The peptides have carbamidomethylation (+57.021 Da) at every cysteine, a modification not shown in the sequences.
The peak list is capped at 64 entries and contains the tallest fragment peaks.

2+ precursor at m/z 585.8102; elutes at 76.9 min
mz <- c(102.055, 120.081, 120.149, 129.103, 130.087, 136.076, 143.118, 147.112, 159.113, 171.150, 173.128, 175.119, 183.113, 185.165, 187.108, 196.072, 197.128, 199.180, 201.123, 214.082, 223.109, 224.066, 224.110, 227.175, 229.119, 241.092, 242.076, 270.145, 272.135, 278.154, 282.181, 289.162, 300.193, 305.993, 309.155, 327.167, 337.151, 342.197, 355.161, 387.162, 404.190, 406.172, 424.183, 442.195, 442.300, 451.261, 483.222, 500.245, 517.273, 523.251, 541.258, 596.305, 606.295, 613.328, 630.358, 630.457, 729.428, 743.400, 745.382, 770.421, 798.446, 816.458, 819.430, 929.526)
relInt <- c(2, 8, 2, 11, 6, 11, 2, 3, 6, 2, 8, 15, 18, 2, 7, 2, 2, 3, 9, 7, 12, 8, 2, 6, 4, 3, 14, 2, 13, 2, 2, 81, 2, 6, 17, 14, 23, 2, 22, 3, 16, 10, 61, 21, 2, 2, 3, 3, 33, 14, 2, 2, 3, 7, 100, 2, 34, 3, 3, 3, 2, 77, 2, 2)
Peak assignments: SV-CO internal = 159.113, SI-CO internal = 173.128, y_1 = 175.119, SI-H2O internal = 183.113, SV internal = 187.108, IL-CO internal = 199.180, SI internal = 201.123, a_3 = 214.082, b_3-H2O = 224.066, IL internal = 227.175, LD internal = 229.119, b_3 = 242.076, y_2-NH3 = 272.135, ISV-H2O internal = 282.181, y_2 = 289.162, ISV internal = 300.193, a_4 = 327.167, b_4-H2O = 337.151, b_4 = 355.161, y_3-NH3 = 387.162, y_3 = 404.190, b_5-H2O = 424.183, b_5 = 442.195, y_4-NH3 = 500.245, y_4 = 517.273, b_6-H2O = 523.251, b_6 = 541.258, y_5-NH3 = 613.328, y_5 = 630.358, y_6 = 729.428, y_7-H2O = 798.446, y_7 = 816.458
Top hit: GN[Ammonia-loss]SISVILDNR
Probability: 70%
Not ruled out: something unlisted, probability 30%
Measured neutral mass: 1169.606 Da

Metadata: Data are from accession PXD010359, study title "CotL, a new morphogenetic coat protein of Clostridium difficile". Organism of origin: Clostridioides difficile 630. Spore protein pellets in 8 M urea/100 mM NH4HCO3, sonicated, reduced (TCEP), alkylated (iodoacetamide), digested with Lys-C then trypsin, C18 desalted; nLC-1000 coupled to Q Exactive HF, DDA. Digested with trypsin. The spectra come from Q Exactive HF, and fragmentation was by HCD.